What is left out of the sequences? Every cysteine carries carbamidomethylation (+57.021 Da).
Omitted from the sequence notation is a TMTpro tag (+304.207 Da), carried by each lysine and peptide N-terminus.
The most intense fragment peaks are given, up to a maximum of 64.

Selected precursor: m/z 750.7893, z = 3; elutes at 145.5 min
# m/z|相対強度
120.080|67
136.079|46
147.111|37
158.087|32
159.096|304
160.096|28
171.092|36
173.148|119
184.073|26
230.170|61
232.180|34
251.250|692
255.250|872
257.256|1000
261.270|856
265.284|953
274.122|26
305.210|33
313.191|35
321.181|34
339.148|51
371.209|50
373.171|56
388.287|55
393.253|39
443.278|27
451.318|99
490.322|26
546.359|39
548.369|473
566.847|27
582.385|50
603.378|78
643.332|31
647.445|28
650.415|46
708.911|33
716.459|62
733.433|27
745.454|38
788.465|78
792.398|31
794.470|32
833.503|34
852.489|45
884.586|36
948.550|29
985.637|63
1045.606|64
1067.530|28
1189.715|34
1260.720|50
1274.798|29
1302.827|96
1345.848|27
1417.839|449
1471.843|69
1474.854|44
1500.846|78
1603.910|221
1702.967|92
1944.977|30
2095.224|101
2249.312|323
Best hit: KFTFGLDWVPK (very high)
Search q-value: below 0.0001; Source protein: Ubiquitin carboxyl-terminal hydrolase (Usp5, A0A8C2QCW6); Protein positions: 575-585; Observed mass: 2249.346 Da; Residues whose order the peaks leave open: K1-F2
Assigned peaks: 548.369 = y2 | 1417.839 = b7 | 1603.910 = b8 | 451.318 = y1 | 1302.827 = b6 | 1702.967 = b9 | 120.080 = imm. F | 985.637 = b3 | 884.586 = b2 | 1189.715 = b5 | 948.550 = y5 | 647.445 = y3 | 566.847 = b4++

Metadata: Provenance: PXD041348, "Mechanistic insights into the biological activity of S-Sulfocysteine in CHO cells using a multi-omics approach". Biological source: Cricetulus griseus. The sample: run type: fraction series; strain: CHO-K1 GS; material: cells; extract: tryptic peptides, high pH reversed-phase fraction; fraction: fraction 4. The digesting enzyme was trypsin. Acquired on timsTOF Pro.